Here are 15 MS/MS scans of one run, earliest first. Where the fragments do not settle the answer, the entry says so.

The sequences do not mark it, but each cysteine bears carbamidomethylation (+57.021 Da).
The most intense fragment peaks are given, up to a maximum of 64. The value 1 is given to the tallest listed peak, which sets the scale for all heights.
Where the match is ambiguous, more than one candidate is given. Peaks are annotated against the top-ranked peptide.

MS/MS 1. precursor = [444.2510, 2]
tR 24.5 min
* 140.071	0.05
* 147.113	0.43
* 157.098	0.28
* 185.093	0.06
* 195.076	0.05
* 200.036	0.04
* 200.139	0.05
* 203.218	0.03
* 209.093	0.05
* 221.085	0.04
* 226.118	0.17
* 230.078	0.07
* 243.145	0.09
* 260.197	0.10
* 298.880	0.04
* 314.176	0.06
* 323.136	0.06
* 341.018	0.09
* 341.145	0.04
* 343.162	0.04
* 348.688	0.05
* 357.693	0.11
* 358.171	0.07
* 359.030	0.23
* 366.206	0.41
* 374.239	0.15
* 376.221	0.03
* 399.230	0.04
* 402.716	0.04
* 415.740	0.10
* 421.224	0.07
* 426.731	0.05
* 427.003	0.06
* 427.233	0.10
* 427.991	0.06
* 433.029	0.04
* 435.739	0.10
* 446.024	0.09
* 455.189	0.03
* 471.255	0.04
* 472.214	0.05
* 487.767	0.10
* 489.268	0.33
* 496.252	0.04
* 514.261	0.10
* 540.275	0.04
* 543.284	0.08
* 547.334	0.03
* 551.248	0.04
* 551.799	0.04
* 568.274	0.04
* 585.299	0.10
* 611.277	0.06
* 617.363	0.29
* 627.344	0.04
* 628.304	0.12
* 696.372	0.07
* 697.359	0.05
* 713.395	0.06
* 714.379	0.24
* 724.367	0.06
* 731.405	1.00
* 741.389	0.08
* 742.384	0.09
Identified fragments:
y(1)	147.113
y(2)	260.197
y(3)	374.239
y(4)	489.268
y(5)	617.363
y(6)	731.405
y(6)^2	366.206
y(7)^2	415.740
b(2)	157.098
b(4)	399.230
b(5)	514.261
b(6)	628.304
b(7)	741.389
y(4)-H2O	471.255
y(6)-H2O	713.395
y(6)-NH3	714.379
y(6)-NH3^2	357.693
b(5)-H2O	496.252
b(6)-NH3	611.277
b(7)-NH3	724.367
a(3)	243.145
parent-NH3^2	435.739
internal-DN	230.078
internal-DNL	343.162
internal-NKD	358.171
internal-NKDN	472.214
Call: GVNKDNLK, 99%
Error: +0.2 ppm
Explained intensity: 65%
From protein: Chlorophyll a-b binding protein, chloroplastic (CHLRE_12g508750v5, A8IKC8)

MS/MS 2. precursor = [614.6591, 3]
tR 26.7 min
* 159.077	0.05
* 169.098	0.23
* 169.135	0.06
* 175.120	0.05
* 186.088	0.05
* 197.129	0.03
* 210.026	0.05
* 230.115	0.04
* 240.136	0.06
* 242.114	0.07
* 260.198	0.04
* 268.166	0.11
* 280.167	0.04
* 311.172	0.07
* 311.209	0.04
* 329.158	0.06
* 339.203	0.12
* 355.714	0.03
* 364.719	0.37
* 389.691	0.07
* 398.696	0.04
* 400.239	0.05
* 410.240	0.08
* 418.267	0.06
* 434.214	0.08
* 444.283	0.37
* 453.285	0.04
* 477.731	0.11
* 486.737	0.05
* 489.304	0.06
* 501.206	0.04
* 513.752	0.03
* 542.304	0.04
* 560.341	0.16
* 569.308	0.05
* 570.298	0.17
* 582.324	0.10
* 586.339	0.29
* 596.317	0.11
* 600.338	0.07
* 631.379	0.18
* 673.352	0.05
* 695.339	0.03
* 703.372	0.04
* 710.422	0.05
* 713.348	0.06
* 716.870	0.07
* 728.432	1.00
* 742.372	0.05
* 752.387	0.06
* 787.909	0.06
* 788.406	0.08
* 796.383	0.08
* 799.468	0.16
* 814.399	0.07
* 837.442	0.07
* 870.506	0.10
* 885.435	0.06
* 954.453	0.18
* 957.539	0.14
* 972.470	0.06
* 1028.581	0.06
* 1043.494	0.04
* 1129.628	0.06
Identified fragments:
y(3)	418.267
y(4)	489.304
y(5)	560.341
y(6)	631.379
y(7)	728.432
y(7)^2	364.719
y(8)	799.468
y(8)^2	400.239
y(9)	870.506
y(10)	957.539
y(11)	1028.581
y(12)	1129.628
y(14)^2	673.352
y(15)^2	716.870
y(16)^2	752.387
y(17)^2	787.909
y(18)^2	837.442
b(2)	169.098
b(3)	268.166
b(4)	339.203
b(5)	410.240
b(8)	713.348
b(9)	814.399
b(10)	885.435
b(11)	972.470
b(12)	1043.494
y(7)-H2O	710.422
y(7)-H2O^2	355.714
b(8)-H2O	695.339
b(9)-H2O	796.383
b(11)-H2O	954.453
a(4)	311.209
internal-AS	159.077
internal-PV-CO	169.135
internal-PV	197.129
internal-AAS	230.115
internal-AAP	240.136
internal-AAPA	311.172
internal-PAAAK[Methyl]	453.285
internal-PAAAK[Methyl]E	582.324
y(17)^2 isotope	788.406
Call: APVAASDTTASAAPAAAK[Methyl]EK, 70%; or APVAASDTTASAAPAAAKE[Methyl]K, 15%; or APVAASDTTASAAPAAAKEK[Methyl], 5%
The site of the modification is ambiguous.
From protein: Rhodanese domain-containing protein (CHLRE_05g247450v5, A0A2K3DS48)

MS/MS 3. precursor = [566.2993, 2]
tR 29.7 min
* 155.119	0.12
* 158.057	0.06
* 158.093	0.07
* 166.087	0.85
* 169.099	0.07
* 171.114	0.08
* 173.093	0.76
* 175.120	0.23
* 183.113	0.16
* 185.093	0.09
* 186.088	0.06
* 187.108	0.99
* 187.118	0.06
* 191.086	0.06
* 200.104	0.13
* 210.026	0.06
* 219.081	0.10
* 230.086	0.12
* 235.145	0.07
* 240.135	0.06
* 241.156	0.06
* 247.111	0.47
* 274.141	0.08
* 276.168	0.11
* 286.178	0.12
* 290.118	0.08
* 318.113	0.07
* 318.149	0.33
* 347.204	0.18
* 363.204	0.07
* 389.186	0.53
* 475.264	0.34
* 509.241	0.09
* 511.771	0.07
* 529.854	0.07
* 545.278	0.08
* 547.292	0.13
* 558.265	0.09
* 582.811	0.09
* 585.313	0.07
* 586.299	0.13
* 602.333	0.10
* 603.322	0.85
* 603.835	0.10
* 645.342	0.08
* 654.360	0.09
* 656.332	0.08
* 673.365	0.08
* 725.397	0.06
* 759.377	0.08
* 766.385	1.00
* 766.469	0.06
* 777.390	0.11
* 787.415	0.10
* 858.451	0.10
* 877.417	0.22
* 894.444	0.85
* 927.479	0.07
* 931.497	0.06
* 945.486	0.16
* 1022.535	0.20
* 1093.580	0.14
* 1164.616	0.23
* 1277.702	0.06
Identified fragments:
y(2)	187.108
y(3)	274.141
b(2)	169.099
b(4)	363.204
b(7)	602.333
b(8)	673.365
b(10)	787.415
b(11)	858.451
b(12)	945.486
b(12)-H2O	927.479
Call: APPPPAAAGGASPA, 80%

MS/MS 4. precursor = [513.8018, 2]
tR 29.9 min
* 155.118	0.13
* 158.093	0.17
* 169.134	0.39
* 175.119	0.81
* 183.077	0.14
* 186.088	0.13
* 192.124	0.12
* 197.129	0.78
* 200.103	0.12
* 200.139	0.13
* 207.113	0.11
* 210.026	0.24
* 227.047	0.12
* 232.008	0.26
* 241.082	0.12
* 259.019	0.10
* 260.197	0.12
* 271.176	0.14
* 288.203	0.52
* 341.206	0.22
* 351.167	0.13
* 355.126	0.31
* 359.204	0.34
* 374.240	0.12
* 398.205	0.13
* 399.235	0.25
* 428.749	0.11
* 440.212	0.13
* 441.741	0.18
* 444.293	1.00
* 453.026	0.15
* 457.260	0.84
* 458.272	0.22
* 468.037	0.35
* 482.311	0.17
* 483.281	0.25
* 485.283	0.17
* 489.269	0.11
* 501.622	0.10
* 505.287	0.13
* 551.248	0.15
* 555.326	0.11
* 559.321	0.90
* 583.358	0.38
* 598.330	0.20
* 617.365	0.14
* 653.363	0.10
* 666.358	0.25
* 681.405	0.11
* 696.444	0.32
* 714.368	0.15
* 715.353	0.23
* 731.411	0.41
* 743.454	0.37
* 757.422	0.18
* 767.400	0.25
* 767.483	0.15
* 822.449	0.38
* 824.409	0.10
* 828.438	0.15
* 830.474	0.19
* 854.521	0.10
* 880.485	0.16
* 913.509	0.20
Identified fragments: no ion series assigned
Call: unidentified

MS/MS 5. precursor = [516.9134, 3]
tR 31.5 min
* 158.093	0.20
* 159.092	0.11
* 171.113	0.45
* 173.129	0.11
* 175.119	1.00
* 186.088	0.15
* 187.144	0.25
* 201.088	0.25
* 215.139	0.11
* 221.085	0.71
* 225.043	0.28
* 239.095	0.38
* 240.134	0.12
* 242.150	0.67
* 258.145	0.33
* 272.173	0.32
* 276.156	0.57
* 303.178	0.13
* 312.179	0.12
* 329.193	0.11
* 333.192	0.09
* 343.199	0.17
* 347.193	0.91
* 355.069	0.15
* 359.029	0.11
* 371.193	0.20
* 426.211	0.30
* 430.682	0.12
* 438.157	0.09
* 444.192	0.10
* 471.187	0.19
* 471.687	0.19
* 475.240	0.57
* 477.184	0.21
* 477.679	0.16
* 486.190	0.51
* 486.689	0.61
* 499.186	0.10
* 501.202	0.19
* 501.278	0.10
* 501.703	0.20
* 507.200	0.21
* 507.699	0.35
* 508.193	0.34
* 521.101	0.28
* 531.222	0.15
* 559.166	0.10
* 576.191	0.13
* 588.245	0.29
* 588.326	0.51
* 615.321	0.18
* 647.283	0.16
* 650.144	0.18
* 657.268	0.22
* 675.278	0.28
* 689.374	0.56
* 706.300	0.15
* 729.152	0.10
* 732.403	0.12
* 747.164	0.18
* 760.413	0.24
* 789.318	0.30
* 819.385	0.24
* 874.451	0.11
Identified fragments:
y(1)	175.119
y(2)	312.179
y(3)	475.240
y(4)	588.326
y(5)	689.374
y(6)	760.413
y(7)	874.451
b(8)	675.278
b(9)	789.318
y(1)-NH3	158.093
b(5)-H2O	444.192
b(6)-H2O	531.222
b(7)-H2O	588.245
b(8)-H2O	657.268
a(8)	647.283
Call: M[Oxidation]LGGSSGS[Dehydrated]NATLYHR, 40%; or M[Oxidation]LGGSS[Dehydrated]GSNATLYHR, 20%; or M[Oxidation]LGGS[Dehydrated]SGSNATLYHR, 20%
The site of the modification is ambiguous.
From protein: Fatty acid photodecarboxylase, chloroplastic (FAP, A8JHB7)

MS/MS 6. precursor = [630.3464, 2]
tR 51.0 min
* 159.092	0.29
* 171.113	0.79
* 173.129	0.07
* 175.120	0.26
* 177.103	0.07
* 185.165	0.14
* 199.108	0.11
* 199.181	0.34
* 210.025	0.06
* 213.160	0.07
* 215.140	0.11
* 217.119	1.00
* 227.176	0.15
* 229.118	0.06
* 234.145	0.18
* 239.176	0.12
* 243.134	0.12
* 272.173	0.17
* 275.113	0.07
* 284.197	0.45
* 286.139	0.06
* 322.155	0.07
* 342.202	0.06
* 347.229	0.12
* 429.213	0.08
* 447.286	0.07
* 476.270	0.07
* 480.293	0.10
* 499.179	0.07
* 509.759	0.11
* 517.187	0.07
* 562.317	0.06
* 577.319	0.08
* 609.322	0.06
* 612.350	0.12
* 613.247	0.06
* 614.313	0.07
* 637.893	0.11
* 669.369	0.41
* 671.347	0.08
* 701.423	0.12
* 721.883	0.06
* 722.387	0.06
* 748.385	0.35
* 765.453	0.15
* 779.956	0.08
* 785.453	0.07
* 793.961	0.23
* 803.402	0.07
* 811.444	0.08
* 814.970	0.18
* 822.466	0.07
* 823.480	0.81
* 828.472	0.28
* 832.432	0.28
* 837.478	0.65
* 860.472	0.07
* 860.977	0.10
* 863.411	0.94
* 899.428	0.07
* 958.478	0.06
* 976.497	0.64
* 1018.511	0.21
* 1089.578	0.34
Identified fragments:
y(2)	234.145
y(3)	347.229
y(4)	476.270
y(5)	577.319
y(7)	748.385
y(8)	863.411
y(9)	976.497
y(10)	1089.578
b(2)	171.113
b(3)	284.197
y(2)-NH3	217.119
y(9)-H2O	958.478
internal-LDG	286.139
internal-LLD	342.202
Call: AVLLDGNTEISK, 99%
Error: +1.1 ppm
Explained intensity: 41%
From protein: NADH:ubiquinone reductase (non-electrogenic) (CHLRE_19g750547v5, A0A2K3CNE3)

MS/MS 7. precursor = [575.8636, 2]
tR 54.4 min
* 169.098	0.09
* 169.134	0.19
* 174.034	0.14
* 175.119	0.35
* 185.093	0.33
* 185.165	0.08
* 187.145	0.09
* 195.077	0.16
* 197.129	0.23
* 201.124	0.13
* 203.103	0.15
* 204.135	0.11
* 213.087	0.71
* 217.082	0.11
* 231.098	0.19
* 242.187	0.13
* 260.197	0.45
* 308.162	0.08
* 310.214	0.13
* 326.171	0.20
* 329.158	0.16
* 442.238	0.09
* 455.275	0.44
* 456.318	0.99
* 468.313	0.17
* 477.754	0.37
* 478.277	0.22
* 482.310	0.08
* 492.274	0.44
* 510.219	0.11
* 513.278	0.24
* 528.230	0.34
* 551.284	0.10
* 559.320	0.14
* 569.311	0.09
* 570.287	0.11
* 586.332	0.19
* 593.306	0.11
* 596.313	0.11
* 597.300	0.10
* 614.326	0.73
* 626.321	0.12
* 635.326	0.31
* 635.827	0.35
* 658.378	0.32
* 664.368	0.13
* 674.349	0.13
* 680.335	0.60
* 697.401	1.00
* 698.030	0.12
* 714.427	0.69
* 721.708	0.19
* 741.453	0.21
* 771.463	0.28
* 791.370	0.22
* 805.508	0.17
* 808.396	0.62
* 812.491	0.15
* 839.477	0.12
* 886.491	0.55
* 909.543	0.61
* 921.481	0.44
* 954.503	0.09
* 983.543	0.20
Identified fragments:
y(7)	741.453
y(8)	812.491
y(9)	909.543
y(9)^2	455.275
b(2)	242.187
Call: KIPAGPDLIVK, 45%

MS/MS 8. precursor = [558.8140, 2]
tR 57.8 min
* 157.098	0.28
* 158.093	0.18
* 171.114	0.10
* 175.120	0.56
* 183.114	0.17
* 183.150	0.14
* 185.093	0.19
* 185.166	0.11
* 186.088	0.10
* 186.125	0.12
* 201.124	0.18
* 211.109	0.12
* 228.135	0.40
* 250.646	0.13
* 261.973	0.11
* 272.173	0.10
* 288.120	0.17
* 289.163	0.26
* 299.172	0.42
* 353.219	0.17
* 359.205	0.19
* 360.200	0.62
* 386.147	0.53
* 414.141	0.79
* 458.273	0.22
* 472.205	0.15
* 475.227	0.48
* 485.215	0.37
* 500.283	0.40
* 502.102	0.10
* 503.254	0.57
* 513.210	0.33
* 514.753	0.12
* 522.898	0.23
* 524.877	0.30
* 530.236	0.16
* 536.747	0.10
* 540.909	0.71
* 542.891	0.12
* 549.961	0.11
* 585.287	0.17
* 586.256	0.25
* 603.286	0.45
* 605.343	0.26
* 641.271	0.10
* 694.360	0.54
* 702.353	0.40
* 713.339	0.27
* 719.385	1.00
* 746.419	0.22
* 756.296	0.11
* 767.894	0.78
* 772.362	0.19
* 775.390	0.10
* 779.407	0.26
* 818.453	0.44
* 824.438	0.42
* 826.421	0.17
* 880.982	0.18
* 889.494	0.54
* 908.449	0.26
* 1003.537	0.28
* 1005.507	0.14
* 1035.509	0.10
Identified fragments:
y(1)	175.120
y(2)	272.173
y(3)	359.205
y(4)	458.273
y(5)	605.343
y(6)	719.385
y(6)^2	360.200
y(7)	818.453
y(8)	889.494
y(9)	1003.537
b(2)	228.135
b(3)	299.172
y(1)-NH3	158.093
y(6)-NH3	702.353
b(2)-NH3	211.109
Call: INAVNFVSPR, 99%
Error: +4.2 ppm
Explained intensity: 31%
From protein: Photosystem II CP43 reaction center protein (psbC, P10898)

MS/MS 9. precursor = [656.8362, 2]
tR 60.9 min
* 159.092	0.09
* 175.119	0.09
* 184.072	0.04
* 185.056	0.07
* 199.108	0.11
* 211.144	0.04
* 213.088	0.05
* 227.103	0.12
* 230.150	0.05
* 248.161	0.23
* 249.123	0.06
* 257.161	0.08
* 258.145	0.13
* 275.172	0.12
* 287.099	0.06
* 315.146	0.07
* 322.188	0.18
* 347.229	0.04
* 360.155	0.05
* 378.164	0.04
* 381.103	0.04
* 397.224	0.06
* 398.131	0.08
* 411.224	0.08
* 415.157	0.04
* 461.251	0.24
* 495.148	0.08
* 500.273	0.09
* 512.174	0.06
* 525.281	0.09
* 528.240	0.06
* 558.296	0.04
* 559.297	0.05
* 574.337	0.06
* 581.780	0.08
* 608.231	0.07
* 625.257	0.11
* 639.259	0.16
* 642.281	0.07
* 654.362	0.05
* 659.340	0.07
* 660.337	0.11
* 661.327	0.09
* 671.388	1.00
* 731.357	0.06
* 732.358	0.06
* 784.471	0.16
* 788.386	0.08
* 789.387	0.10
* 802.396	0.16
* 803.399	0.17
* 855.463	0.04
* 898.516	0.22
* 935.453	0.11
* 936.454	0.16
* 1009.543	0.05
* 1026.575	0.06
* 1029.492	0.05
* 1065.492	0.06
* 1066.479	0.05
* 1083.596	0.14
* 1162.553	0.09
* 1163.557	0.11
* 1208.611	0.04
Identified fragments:
y(2)	275.172
y(3)	461.251
y(4)	574.337
y(5)	671.388
y(6)	784.471
y(7)	898.516
y(8)	1026.575
y(9)	1083.596
b(3)	287.099
b(4)	415.157
b(6)	642.281
y(2)-H2O	257.161
y(2)-NH3	258.145
y(5)-NH3	654.362
y(8)-NH3	1009.543
b(4)-NH3	398.131
b(5)-NH3	512.174
b(6)-NH3	625.257
internal-LP	211.144
internal-WQ	315.146
internal-PLW	397.224
internal-PLWQ	525.281
immonium W	159.092
Call: NN[Deamidated]GQNLPLWQK, 95%; or N[Deamidated]NGQNLPLWQK, 5%
The site of the modification is ambiguous.
Error: +0.5 ppm
Explained intensity: 47%
From protein: Mitochondrial substrate carrier protein (CHLRE_16g672650v5, A0A2K3CVN0)

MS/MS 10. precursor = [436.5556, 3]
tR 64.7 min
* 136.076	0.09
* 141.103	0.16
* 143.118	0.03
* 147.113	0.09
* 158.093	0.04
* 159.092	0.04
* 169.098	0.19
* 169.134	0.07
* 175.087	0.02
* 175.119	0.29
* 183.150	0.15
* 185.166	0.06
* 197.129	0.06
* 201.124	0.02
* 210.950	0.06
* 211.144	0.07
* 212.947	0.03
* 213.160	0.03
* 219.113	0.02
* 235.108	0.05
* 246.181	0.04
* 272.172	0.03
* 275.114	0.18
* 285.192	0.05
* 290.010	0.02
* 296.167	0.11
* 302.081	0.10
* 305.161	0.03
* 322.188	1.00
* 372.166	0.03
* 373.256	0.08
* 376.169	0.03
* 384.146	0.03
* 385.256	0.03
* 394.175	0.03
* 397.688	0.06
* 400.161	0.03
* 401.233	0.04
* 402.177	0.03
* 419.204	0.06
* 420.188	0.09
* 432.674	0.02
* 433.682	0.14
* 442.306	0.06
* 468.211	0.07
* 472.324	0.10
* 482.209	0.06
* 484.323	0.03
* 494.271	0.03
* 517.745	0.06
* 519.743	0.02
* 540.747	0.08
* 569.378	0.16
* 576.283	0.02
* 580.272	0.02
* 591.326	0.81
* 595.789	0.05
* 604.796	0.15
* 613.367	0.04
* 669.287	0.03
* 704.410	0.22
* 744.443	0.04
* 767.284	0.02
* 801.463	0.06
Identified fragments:
y(1)	147.113
y(2)	246.181
y(4)	442.306
y(7)^2	419.204
y(9)^2	519.743
y(10)^2	576.283
y(11)^2	604.796
y(11)-H2O^2	595.789
Call: VGLNSIEDPVVK with a calcium ion in place of two protons (+37.947 Da); the site is not settled, 40%

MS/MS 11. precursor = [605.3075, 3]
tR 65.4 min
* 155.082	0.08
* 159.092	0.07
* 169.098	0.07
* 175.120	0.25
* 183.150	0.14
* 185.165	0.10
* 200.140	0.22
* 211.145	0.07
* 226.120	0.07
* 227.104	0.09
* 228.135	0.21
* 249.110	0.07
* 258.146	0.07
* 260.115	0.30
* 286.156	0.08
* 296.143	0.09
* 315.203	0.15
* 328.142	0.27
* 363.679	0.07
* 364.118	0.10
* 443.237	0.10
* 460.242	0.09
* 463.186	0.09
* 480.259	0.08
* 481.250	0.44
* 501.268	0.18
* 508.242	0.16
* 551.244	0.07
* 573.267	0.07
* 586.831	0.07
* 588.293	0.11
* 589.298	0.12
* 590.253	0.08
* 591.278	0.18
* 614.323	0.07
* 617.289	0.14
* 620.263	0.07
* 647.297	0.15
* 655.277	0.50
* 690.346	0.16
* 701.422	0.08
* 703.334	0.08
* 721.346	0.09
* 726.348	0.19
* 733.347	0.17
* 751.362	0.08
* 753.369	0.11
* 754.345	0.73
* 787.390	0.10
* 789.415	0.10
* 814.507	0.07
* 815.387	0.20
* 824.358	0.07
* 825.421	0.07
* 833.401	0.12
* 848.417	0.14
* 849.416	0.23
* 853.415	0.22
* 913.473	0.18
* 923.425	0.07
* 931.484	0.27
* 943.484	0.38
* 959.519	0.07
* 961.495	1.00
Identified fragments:
y(3)	315.203
y(5)	551.244
y(7)	751.362
y(9)	961.495
y(9)^2	481.250
b(4)	508.242
b(5)	655.277
b(5)^2	328.142
b(6)	754.345
b(7)	853.415
y(2)-H2O	200.140
y(6)-H2O	620.263
y(7)-H2O	733.347
y(9)-H2O	943.484
y(14)-NH3^2	753.369
b(5)-CH4SO	591.278
b(6)-CH4SO	690.346
b(7)-CH4SO	789.415
a(6)	726.348
a(7)	825.421
internal-PA	169.098
internal-PI-CO	183.150
internal-PI	211.145
internal-SEM[Oxidation]	364.118
internal-SEM[Oxidation]V	463.186
internal-PILSPD[Cation:Al]	647.297
Call: KYSEM[Oxidation]VVPILSPDPAK plus an aluminium ion in place of three protons (+23.958 Da), site not determined, 40%

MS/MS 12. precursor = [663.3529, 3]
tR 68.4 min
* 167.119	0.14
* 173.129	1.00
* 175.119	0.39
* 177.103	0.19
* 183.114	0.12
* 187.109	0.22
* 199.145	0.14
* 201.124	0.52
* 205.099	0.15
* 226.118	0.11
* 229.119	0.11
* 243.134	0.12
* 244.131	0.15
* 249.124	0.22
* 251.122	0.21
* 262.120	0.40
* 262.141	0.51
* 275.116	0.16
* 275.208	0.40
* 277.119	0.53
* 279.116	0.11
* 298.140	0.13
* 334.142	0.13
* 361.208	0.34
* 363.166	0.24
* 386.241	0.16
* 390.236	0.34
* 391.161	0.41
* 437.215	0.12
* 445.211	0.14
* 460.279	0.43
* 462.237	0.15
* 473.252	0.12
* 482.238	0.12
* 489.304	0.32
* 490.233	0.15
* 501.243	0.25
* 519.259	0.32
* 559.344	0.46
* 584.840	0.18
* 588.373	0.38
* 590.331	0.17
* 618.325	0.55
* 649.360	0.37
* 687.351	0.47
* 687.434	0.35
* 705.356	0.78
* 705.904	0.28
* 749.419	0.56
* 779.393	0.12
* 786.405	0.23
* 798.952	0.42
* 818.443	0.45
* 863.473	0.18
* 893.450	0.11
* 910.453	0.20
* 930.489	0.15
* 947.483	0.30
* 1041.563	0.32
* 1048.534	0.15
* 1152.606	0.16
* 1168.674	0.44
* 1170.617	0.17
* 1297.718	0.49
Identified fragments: no ion series assigned
Call: unknown

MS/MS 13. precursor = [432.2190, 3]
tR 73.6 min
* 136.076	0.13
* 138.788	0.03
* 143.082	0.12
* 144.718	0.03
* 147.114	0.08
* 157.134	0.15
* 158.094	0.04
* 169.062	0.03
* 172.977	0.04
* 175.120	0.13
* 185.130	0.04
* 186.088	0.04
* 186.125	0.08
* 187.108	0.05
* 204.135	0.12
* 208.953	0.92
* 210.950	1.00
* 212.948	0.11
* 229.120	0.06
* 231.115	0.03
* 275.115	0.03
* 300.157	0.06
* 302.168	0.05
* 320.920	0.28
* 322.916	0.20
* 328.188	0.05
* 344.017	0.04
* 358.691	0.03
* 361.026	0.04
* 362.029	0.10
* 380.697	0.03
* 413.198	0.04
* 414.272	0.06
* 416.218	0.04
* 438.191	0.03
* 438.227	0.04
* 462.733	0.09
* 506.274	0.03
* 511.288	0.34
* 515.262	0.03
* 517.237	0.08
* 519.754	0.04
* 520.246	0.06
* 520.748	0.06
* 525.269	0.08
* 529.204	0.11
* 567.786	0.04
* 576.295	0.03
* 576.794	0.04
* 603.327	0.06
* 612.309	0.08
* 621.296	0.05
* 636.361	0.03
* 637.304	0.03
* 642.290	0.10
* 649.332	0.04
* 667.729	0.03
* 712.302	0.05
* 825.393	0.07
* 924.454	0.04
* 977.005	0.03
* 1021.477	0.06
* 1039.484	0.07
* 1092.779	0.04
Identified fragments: no ion series assigned
Call: no reliable match

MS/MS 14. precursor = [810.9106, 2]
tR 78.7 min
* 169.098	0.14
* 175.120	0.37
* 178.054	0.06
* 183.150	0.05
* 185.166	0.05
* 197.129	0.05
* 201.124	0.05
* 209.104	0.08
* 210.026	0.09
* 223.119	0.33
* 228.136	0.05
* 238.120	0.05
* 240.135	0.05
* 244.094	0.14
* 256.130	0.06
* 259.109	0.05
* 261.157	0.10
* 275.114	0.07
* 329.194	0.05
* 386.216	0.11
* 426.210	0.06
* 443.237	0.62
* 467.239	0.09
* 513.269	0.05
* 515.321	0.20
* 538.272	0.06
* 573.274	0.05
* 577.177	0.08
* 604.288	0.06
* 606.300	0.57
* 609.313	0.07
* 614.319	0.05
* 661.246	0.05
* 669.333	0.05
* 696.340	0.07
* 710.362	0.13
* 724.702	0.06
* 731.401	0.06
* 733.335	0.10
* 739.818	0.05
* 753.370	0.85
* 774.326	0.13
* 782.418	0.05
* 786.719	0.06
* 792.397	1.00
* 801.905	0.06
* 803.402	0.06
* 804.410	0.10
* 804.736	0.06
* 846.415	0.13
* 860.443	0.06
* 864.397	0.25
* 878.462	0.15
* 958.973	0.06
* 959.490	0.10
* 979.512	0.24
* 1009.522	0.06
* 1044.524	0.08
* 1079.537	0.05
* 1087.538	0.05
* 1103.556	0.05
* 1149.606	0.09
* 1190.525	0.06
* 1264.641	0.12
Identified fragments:
y(5)	515.321
y(7)	731.401
y(8)	878.462
y(9)	979.512
y(11)	1149.606
y(12)	1264.641
b(3)	244.094
y(8)-H2O	860.443
parent-H2O^2	801.905
Call: GGELDGLTFTDPATVK, 90%
Error: +1.5 ppm
Explained intensity: 13%
From protein: Photosystem II CP47 reaction center protein (psbB, P37255)

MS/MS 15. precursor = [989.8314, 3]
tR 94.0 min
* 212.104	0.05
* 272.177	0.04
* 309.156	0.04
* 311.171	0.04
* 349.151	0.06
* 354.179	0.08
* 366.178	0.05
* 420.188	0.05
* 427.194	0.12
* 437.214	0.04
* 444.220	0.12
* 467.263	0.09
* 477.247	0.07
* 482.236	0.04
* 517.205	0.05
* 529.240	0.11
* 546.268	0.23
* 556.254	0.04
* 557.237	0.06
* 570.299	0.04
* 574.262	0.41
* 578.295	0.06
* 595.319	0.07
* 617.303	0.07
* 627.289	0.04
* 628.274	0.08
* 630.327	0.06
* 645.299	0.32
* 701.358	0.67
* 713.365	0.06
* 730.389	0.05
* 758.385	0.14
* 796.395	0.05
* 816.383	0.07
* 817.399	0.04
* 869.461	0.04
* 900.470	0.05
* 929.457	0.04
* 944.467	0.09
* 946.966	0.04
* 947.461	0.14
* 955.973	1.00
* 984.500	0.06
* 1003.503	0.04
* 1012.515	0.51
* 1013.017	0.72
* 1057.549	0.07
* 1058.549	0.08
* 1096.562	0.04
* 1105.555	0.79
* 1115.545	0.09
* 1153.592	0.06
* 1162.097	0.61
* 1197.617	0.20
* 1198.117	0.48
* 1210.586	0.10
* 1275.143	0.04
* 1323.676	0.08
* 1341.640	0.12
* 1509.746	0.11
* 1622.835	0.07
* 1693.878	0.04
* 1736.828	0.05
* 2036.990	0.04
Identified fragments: no ion series assigned
Call: no confident match

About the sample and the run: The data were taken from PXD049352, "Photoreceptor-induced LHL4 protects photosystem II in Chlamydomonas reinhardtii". The biological source of the sample is Chlamydomonas reinhardtii. Mildly lysed cells crosslinked with DMTMM, thylakoids purified and separated by BN-PAGE; LHL4 bands excised, re-crosslinked, in-gel digested; 180 min LC gradient, Orbitrap Exploris 480, stepped HCD, charge 3-8. Enzymatic digestion was performed using trypsin. Spectrometer: Orbitrap Exploris 480.